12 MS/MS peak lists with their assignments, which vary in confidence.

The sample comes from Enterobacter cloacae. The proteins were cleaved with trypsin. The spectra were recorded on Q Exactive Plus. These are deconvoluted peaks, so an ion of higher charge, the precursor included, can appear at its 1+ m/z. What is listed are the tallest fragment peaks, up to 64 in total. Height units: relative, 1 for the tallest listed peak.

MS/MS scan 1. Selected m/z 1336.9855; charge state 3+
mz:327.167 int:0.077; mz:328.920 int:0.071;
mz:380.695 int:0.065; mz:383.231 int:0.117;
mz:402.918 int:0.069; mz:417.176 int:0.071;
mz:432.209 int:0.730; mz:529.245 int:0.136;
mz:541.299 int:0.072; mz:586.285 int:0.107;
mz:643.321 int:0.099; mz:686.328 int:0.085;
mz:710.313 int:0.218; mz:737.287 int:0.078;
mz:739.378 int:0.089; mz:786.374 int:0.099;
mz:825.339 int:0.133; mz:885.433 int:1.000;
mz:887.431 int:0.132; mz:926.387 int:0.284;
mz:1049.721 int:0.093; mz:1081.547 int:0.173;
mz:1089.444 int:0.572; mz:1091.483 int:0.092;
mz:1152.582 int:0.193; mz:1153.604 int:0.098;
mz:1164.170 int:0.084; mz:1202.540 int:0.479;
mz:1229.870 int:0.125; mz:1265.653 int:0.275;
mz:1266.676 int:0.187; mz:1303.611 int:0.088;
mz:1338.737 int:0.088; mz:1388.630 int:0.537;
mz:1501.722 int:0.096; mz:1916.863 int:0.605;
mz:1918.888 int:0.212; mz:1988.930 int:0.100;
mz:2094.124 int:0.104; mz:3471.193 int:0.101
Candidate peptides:
1) ALAHFMDVPVAIAPTIASTDAPC[+57.0215]SALSVIYTDSGEFDR (prob. 0.90)
Modified residues: carbamidomethylation on C23; Explained intensity: 62%
Peak identities:
327.167 b6-H2O++
383.231 internal IAPT
529.245 internal PC[+57.0215]SAL
710.313 y6+
786.374 b7+
825.339 y7+
885.433 b8+
926.387 y8+
1081.547 b10+
1089.444 y9+
1152.582 b11+
1202.540 y10+
1265.653 b12+
1388.630 y12+
1501.722 y13+
1916.863 y17+

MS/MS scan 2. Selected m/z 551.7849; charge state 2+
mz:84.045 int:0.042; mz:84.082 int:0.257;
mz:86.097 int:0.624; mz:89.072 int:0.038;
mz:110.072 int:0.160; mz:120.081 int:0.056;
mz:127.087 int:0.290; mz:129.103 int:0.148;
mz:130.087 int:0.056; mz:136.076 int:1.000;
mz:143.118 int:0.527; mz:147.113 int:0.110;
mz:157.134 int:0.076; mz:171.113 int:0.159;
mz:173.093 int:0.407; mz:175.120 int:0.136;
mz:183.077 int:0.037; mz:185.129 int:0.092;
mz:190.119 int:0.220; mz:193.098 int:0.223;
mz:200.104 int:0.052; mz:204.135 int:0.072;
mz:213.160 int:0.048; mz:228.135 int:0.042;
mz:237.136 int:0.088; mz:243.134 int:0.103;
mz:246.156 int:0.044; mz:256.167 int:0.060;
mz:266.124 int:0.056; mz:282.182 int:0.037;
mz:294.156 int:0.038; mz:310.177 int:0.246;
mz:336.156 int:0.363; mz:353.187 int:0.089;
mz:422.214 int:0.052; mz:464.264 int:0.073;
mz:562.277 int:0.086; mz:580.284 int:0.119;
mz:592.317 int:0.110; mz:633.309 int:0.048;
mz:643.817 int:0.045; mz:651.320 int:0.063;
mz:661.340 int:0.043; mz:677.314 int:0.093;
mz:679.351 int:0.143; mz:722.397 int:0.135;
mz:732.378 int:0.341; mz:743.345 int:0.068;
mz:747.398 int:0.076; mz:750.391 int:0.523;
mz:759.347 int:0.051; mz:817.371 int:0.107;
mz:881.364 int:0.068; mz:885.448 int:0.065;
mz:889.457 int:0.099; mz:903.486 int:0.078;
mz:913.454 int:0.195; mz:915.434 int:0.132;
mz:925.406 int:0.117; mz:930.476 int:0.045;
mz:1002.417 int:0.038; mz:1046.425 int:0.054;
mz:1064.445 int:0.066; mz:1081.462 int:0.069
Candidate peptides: unassigned

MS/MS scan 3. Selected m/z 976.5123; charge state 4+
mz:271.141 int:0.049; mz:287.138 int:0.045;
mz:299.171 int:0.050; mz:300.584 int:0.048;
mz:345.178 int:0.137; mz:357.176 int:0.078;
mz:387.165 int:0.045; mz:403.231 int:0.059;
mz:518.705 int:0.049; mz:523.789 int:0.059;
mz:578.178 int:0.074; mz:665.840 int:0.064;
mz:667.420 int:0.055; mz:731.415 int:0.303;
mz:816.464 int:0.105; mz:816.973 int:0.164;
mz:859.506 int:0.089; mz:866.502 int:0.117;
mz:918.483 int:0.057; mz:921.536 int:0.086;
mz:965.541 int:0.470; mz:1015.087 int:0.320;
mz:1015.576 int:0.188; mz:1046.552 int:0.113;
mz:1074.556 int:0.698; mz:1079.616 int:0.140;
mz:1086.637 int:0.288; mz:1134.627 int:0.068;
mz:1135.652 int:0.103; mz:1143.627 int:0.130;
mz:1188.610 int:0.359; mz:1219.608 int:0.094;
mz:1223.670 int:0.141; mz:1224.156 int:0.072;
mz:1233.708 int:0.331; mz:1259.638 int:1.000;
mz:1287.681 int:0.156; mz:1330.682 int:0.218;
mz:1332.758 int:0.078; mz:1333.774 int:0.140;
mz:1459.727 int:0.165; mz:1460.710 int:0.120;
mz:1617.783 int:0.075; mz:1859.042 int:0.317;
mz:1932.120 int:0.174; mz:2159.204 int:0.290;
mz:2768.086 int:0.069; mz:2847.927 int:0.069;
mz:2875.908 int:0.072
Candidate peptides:
1) VAALRDEYGVNAAESAQEVAQVADIVFGAVKPNIM[+15.9949]IK (prob. 0.90)
Modified residues: oxidation on M35; Explained intensity: 69%; Species: Enterobacter cloacae
Peak identities:
271.141 internal GVN
299.171 internal VAQ
357.176 internal QEV
665.840 b13++
731.415 y6+
816.464 y15++
816.973 y15++ M+1
859.506 y7+
918.483 b8+
965.541 y18++
1015.087 y19++
1074.556 b10+
1079.616 y20++
1086.637 y10+
1134.627 y21-H2O++
1143.627 y21++
1188.610 b11+
1233.708 y11+
1259.638 b12+
1330.682 b13+
1332.758 y12+
1459.727 b14+
1617.783 b16+
1859.042 y17+

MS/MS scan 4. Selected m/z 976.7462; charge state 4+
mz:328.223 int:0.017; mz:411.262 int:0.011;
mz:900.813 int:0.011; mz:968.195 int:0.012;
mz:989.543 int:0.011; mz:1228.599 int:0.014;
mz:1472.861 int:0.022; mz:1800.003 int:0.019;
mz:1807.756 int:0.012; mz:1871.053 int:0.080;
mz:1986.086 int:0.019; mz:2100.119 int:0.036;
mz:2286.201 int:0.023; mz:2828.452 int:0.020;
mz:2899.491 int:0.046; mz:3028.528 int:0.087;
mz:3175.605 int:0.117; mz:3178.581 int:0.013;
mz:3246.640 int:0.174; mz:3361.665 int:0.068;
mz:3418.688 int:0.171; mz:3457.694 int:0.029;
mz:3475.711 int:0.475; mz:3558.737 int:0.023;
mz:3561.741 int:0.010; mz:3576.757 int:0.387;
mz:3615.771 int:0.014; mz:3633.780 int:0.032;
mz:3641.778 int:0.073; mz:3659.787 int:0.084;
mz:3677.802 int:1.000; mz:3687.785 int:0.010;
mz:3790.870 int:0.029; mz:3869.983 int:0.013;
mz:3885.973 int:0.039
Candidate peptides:
1) LITTGGDAFEAEREQWNDANNVLTLRPGVVIGYER (prob. 0.50)
2) LITTGGDAFEAEREQWNDANNVLTIRPGVVIGYER (prob. 0.50)
Mass alone cannot separate the I and L versions.
Peak identities for the first candidate:
328.223 b3+
411.262 b4-H2O+
989.543 y9+
1472.861 y13+
1800.003 y16+
1871.053 y17+
1986.086 y18+
2100.119 y19+
2286.201 y20+
2828.452 y24+
2899.491 y25+
3028.528 y26+
3175.605 y27+
3246.640 y28+
3361.665 y29+
3418.688 y30+
3457.694 y31-H2O+
3475.711 y31+
3558.737 y32-H2O+
3576.757 y32+
3659.787 y33-H2O+
3677.802 y33+
3790.870 y34+

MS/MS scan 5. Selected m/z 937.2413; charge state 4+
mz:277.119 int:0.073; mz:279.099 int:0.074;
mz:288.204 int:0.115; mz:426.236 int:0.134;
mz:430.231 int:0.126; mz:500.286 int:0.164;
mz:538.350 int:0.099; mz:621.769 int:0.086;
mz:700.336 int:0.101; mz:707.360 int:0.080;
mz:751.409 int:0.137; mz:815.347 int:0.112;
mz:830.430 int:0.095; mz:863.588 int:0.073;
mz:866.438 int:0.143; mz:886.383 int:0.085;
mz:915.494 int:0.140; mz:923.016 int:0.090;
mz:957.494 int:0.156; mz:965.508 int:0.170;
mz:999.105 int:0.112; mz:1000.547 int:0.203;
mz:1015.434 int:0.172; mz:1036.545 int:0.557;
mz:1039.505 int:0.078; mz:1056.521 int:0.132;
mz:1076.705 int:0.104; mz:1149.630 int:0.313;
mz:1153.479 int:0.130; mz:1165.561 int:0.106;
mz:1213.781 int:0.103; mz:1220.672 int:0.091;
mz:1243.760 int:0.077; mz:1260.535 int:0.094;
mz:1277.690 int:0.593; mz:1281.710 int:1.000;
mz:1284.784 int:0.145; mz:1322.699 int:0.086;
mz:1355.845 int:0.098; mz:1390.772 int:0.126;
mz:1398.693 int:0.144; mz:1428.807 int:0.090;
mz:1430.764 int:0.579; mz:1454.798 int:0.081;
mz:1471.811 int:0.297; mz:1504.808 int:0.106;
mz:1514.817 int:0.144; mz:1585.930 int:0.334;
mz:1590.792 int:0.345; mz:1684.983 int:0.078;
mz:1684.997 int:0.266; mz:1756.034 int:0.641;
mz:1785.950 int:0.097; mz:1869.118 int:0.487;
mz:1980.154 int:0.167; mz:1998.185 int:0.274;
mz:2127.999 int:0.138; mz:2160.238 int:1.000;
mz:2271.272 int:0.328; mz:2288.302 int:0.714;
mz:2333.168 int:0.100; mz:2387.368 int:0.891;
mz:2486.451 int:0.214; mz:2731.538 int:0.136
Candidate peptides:
1) AQQSGDLDAESSAVVQYQIAVTEAAHNVVLLHLLR (prob. 0.99)
Modified residues: none; Explained intensity: 50%
Peak identities:
288.204 y2+
538.350 y4+
700.336 b7+
815.347 b8+
863.588 y7+
886.383 b9+
999.105 y18++
1015.434 b10+
1076.705 y9+
1213.781 y10+
1260.535 b13+
1284.784 y11+
1355.845 y12+
1430.764 y26++
1514.817 y28-H2O++
1585.930 y14+
1684.983 y15+
1756.034 y16+
1869.118 y17+
1980.154 y18-NH3+
2160.238 y19+
2271.272 y20-NH3+
2288.302 y20+
2387.368 y21+
2486.451 y22+
2731.538 y25+

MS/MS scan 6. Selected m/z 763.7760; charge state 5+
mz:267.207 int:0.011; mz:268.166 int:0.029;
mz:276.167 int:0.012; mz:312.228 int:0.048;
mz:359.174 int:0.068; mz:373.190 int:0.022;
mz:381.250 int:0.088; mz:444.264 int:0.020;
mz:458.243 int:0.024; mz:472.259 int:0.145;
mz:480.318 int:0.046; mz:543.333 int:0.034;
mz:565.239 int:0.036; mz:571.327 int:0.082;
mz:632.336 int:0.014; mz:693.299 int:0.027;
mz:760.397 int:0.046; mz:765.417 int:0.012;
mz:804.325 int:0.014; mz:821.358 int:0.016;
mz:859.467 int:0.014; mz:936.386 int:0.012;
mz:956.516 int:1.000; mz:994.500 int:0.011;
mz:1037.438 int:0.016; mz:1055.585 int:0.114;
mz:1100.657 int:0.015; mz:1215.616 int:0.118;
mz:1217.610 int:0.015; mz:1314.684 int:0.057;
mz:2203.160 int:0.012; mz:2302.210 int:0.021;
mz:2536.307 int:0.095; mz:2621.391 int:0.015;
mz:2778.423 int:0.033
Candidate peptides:
1) AYVGVDPVKEPIPVRPTAHYTMGGIETDQQC[+57.0215]ETR (prob. 0.60)
2) none of these (prob. 0.40)
Peak identities:
276.167 y2+
373.190 b4-H2O+
472.259 b5-H2O+
565.239 y4+
693.299 y5+
804.325 y6-NH3+
821.358 y6+
936.386 y7+
1037.438 y8+
2536.307 b24+
2778.423 b26+

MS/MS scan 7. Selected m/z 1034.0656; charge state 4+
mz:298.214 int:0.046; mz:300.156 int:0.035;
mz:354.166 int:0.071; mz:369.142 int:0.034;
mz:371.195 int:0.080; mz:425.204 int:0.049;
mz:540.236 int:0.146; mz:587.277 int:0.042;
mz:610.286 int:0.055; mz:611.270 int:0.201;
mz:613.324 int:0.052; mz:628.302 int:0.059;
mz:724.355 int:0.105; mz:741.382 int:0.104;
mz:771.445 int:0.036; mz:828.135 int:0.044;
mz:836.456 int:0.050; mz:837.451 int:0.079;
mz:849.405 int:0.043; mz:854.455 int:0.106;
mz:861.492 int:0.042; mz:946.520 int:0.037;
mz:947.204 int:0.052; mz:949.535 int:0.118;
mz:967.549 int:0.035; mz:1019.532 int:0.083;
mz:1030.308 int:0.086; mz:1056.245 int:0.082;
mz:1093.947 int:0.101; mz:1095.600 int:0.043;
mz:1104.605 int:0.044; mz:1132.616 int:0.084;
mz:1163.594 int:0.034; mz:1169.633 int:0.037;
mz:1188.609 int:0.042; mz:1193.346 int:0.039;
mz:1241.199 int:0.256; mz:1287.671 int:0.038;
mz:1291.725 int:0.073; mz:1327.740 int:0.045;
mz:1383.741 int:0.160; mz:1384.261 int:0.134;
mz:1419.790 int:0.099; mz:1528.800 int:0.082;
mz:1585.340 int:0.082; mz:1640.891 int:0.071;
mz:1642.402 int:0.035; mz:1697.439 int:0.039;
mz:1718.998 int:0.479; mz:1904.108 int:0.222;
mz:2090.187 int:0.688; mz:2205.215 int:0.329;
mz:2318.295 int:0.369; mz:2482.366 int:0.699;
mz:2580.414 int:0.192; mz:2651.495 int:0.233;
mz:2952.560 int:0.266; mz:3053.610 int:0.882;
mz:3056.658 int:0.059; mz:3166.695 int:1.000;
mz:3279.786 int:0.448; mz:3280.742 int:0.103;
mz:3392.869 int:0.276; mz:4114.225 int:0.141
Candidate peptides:
1) QIEADALLILTDADAVYLDWGKPTQRPLAQVTPELLR (prob. 0.99)
Modified residues: none; Explained intensity: 75%
Peak identities:
298.214 internal ALL
300.156 internal DAL
354.166 b3-NH3+
371.195 b3+
425.204 b4-NH3+
540.236 b5-NH3+
610.286 b6-H2O+
611.270 b6-NH3+
628.302 b6+
724.355 b7-NH3+
741.382 b7+
836.456 b8-H2O+
837.451 b8-NH3+
854.455 b8+
946.520 y25+++
949.535 b9-H2O+
967.549 b9+
1056.245 y28+++
1093.947 y29+++
1169.633 b32+++
1241.199 y21++
1383.741 y24++
1718.998 y15+
1904.108 y17+
2090.187 y18+
2205.215 y19+
2318.295 y20+
2580.414 y22+
2651.495 y23+
2952.560 y26+
3053.610 y27+
3166.695 y28+
3279.786 y29+
3392.869 y30+

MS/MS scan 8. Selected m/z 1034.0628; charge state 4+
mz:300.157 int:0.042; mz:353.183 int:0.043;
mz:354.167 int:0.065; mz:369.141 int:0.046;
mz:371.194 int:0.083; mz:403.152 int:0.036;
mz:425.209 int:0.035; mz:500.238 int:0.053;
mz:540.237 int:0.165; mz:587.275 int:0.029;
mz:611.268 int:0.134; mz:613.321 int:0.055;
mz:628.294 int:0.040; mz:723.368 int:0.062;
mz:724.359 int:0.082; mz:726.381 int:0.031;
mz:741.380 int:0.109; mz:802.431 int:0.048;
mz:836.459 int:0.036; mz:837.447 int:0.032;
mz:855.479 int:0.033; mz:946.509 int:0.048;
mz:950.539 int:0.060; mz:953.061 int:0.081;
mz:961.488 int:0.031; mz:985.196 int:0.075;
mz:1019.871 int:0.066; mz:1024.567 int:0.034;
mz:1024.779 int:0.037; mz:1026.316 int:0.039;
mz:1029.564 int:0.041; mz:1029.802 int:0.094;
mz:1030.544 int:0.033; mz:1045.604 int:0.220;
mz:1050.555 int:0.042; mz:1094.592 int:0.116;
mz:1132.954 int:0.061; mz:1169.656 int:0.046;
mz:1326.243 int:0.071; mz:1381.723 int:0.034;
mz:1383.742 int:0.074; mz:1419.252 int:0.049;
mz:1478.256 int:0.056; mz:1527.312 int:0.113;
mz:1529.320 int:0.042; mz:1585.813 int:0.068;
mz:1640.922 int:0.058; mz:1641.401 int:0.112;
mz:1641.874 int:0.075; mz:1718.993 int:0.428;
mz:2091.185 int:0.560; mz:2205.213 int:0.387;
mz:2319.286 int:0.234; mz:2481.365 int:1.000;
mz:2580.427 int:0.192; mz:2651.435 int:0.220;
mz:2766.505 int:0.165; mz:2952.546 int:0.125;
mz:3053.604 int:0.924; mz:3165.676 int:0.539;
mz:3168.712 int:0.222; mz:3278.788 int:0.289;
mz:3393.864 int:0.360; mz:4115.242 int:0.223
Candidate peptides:
1) QIEADALLILTDADAVYLDWGKPTQRPLAQVTPELLR (prob. 0.90)
Modified residues: none; Explained intensity: 58%
Peak identities:
300.157 internal DAL
353.183 b3-H2O+
354.167 b3-NH3+
371.194 b3+
425.209 b4-NH3+
540.237 b5-NH3+
611.268 b6-NH3+
628.294 b6+
723.368 b7-H2O+
724.359 b7-NH3+
741.380 b7+
836.459 b8-H2O+
837.447 b8-NH3+
946.509 y25+++
1029.564 prec-H2O++++
1029.802 prec-NH3++++
1045.604 y18++
1094.592 y19-NH3++
1326.243 y23++
1383.742 y24++
1419.252 y25++
1527.312 y27++
1718.993 y15+
2205.213 y19+
2481.365 y21+
2580.427 y22+
2651.435 y23+
2766.505 y24+
2952.546 y26+
3053.604 y27+

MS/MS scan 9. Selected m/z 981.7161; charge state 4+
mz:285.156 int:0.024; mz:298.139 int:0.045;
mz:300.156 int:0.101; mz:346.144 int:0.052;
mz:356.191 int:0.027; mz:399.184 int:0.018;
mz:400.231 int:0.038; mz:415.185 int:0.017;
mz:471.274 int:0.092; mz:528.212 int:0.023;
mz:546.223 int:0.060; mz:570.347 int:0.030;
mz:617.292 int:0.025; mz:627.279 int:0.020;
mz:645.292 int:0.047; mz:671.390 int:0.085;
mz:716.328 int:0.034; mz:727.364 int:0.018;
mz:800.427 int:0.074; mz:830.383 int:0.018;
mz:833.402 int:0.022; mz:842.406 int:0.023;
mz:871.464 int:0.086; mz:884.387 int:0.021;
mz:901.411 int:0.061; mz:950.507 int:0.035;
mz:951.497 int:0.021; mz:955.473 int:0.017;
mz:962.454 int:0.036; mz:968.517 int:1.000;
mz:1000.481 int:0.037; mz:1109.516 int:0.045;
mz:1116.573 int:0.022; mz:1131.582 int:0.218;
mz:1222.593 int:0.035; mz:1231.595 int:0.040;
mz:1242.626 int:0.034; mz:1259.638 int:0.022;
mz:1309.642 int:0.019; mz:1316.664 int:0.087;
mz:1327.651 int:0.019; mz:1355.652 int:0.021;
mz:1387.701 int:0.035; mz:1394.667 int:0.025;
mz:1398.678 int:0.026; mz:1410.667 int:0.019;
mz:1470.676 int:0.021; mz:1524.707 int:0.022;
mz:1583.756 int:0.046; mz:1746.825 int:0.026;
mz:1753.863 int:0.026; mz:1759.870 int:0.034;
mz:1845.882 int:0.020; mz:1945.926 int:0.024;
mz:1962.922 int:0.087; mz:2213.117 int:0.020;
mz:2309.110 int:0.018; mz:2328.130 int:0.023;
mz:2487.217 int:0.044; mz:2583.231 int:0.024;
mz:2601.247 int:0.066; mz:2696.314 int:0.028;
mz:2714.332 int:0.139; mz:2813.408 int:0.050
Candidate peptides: unknown

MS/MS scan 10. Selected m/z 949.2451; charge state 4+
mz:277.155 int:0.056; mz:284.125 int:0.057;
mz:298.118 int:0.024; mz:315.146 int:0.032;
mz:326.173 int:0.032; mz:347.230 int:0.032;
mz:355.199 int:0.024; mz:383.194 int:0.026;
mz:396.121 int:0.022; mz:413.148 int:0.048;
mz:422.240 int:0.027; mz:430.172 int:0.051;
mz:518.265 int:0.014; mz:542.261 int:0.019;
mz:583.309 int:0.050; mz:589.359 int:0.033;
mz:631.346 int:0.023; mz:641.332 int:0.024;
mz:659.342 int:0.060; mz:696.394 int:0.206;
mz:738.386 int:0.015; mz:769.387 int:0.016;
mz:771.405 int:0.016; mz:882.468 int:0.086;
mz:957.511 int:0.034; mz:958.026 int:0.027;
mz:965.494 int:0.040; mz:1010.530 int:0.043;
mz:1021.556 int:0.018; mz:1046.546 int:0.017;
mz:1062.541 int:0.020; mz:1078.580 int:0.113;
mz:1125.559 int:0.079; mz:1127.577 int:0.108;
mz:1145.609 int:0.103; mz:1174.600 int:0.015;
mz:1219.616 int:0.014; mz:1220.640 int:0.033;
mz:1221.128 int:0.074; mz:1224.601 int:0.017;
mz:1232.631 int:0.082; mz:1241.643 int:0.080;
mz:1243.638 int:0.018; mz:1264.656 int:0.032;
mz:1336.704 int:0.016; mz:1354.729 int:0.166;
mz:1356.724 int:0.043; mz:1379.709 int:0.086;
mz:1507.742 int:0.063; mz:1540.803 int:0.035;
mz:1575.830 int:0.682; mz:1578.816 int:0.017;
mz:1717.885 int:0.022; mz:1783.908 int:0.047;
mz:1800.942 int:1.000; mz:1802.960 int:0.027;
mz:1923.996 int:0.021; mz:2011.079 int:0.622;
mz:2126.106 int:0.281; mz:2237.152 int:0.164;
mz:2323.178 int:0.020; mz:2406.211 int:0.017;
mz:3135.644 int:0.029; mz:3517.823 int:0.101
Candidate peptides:
1) YIGPEVPKEDLIWQDPLPQPVFSPSKEDIESLK (prob. 0.90)
Modified residues: none; Explained intensity: 81%; Species: Enterobacter cloacae
Peak identities:
277.155 b2+
284.125 internal GPE
315.146 internal WQ
326.173 internal PEV
347.230 y3+
355.199 internal PKE
383.194 internal GPEV
422.240 internal PQPV
430.172 internal WQD
542.261 b5-H2O+
583.309 internal PKEDL
589.359 y5+
631.346 a6+
641.332 b6-H2O+
659.342 b6+
696.394 internal PKEDLI
738.386 b7-H2O+
957.511 y17++
1127.577 y20++
1145.609 y10+
1232.631 y11+
1241.643 b11+
1354.729 b12+
1379.709 y12+
1540.803 b13+
1575.830 y14+
1783.908 b15+
1800.942 y16+
2011.079 y18+
2126.106 y19+
2237.152 y20-NH3+
3135.644 y27+
3517.823 y31+

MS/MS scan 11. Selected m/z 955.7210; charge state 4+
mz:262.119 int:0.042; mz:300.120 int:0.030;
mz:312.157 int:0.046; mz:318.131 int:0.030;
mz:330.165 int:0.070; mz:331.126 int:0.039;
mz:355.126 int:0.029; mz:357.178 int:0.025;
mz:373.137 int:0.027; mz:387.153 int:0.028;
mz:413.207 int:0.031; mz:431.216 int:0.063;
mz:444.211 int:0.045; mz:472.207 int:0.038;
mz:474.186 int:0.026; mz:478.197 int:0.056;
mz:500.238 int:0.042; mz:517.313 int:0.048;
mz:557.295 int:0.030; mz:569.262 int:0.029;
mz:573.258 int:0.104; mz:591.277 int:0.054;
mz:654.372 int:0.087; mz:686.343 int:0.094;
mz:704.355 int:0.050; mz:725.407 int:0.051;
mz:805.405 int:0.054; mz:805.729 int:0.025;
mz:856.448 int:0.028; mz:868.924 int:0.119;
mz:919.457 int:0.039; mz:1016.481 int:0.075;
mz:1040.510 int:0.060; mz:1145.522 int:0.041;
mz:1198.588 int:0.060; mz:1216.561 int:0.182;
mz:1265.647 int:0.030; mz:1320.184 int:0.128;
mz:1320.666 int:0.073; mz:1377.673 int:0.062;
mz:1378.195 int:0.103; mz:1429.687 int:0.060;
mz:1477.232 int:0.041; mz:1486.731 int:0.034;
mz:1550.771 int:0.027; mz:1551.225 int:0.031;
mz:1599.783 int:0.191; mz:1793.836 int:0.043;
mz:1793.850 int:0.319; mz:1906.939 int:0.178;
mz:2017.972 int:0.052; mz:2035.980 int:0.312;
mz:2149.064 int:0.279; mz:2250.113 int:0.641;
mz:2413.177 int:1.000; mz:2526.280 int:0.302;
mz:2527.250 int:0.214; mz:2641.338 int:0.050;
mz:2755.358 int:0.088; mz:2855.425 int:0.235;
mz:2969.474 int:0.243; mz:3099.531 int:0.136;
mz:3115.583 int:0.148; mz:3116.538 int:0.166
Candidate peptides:
1) ITDTSSVFNTDLLYTIELGHGLNVAEC[+57.0215]MAHSALAR (prob. 0.99)
Modified residues: carbamidomethylation on C27; Explained intensity: 81%
Peak identities:
262.119 internal FN
300.120 internal TDT-H2O
312.157 b3-H2O+
318.131 internal TDT
330.165 b3+
331.126 internal NTD
413.207 b4-H2O+
431.216 b4+
444.211 internal NTDL
478.197 internal FNTD
500.238 b5-H2O+
517.313 y5+
573.258 y10++
654.372 y6+
686.343 b7-H2O+
704.355 b7+
725.407 y7+
856.448 y8+
868.924 y16++
1016.481 y9+
1145.522 y10+
1198.588 y22-NH3++
1216.561 y11+
1320.184 y24++
1377.673 y25++
1429.687 y13+
1599.783 y15+
1793.850 y17+
1906.939 y18+
2017.972 y19-H2O+
2035.980 y19+
2149.064 y20+
2250.113 y21+
2413.177 y22+
2526.280 y23+
2855.425 y26+
2969.474 y27+
3099.531 y28-NH3+
3116.538 y28+

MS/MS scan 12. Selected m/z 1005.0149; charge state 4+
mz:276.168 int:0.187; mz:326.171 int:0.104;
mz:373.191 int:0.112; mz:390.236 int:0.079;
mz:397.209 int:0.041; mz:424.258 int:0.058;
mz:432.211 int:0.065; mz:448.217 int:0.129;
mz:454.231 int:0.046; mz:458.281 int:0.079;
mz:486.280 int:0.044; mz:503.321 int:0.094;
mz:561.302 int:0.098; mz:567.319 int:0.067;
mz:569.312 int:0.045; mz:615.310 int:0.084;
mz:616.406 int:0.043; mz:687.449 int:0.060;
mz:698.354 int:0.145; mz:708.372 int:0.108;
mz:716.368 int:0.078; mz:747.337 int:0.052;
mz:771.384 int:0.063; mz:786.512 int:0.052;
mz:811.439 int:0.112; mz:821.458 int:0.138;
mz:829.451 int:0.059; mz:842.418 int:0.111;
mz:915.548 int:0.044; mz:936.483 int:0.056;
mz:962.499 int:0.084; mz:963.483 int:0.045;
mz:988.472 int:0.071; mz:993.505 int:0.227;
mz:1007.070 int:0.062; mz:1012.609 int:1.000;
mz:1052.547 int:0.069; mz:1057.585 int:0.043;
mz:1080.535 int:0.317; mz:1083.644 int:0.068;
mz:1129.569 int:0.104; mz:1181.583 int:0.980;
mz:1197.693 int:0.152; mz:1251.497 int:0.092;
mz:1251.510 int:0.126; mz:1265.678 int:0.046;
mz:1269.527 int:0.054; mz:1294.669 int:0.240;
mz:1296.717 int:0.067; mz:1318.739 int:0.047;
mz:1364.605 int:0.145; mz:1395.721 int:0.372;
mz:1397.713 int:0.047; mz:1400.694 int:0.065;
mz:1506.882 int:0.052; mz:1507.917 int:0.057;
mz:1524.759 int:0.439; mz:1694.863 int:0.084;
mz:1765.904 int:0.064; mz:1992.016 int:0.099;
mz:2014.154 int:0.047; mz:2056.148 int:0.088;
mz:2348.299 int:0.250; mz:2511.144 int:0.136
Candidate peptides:
1) LTAGEM[+15.9949]QGGC[+57.0215]FTISSIGGLGTTHFAPIVNAPEVAILGVSK (prob. 0.90)
Modified residues: oxidation on M6 and carbamidomethylation on C10; Explained intensity: 31%
Peak identities:
326.171 internal PEV
390.236 y4+
397.209 internal APEV
424.258 internal PIVN
454.231 b5-H2O+
458.281 y9++
503.321 y5+
616.406 y6+
687.449 y7+
747.337 b7+
786.512 y8+
915.548 y9+
1012.609 y10+
1083.644 y11+
1197.693 y12+
1251.510 b12-H2O+
1269.527 b12+
1364.605 b13-H2O+
1506.882 y15+
2348.299 y24+